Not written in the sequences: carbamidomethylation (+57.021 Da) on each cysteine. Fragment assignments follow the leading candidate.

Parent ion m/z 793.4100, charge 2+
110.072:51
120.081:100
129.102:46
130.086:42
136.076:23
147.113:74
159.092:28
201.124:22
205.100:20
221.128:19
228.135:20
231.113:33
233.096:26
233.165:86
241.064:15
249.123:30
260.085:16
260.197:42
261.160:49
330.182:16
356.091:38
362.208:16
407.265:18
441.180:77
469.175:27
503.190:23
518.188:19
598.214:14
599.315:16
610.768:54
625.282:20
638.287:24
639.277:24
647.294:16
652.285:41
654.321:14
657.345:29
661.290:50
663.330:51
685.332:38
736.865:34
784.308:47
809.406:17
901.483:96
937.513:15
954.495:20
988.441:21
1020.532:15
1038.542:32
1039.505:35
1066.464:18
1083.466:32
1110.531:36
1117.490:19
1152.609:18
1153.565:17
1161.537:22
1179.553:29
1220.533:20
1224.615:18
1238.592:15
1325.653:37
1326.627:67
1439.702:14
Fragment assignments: y_1 +K = 147.11; y_2 +I = 260.20; y_3 +F = 407.27; y_7 = 901.48; y_8 +H = 1038.54; y_9 +D = 1153.57; y_10 +A = 1224.62; y_11 +T = 1325.65; y_11 2+ = 663.33; y_12 2+ +F = 736.87; b_2 +IF = 261.16; b_3 +T = 362.21; b_6 +ADH = 685.33; b_10 = 1179.55; b_11 +F = 1326.63; b_12 +I = 1439.70; y_1-H2O = 129.10; y_1-NH3 = 130.09; y_8-H2O = 1020.53; y_11-H2O 2+ = 654.32; b_10-H2O = 1161.54; a_2 = 233.17; int(FT-CO) = 221.13; int(FT-H2O) = 231.11; int(FT) = 249.12; immonium H = 110.07; immonium F = 120.08; immonium Y = 136.08
Assignment: IFTADHPFSYFIK
Confidence in the match: near certain, 99%
Mods: none
Precursor error: +4.9 ppm
Intensity explained: 54%
Protein: Serpin domain-containing protein (PSYICH_LOCUS8965, A0A9P0GEK7)
Residues: 368-380
Taxon: Psylliodes chrysocephalus
Measured neutral mass: 1584.805 Da
Residues the ladder does not order: P7-Y10

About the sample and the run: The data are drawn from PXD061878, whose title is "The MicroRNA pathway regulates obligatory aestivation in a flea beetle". The specimen is from Psylliodes chrysocephalus. Conditions of this sample: material: whole body, adult females (pool of 4). The proteins underwent trypsin digestion. Spectra were acquired by HCD fragmentation; the instrument was Q Exactive.